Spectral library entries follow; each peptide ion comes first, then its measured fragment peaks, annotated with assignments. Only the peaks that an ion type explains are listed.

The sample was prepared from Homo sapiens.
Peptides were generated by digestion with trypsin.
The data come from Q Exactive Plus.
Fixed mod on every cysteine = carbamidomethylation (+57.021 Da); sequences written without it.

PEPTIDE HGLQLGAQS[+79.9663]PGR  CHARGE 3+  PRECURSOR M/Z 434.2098
175.119 16 y1
195.088 21 b2
218.619 17 b4 2+
232.140 5 y2
263.640 3 y5-H3PO4 2+
275.159 5 b5 2+
290.160 20 b3-H2O
299.169 3 internal GLQ
303.621 4 y5-H2O 2+
308.171 23 b3
312.625 3 y5 2+
329.192 52 y3
398.214 23 y4-H3PO4
408.236 9 a4
436.230 100 b4
526.274 27 y5-H3PO4
549.312 9 b5
597.311 19 y6-H3PO4
606.336 31 b6
654.329 45 y7-H3PO4
Probability: 99%

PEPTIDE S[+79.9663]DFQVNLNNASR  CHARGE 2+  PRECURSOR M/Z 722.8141
120.081 26 imm. F
175.119 14 y1
185.056 4 b2-H3PO4
262.150 15 y2
276.133 7 internal FQ
332.123 78 b3-H3PO4
430.103 7 b3
447.230 7 y4
460.180 40 b4-H3PO4
499.259 8 y9-H2O 2+
561.270 31 y5
674.359 17 y6
788.400 100 y7
887.466 69 y8
1015.529 60 y9
Probability: 99%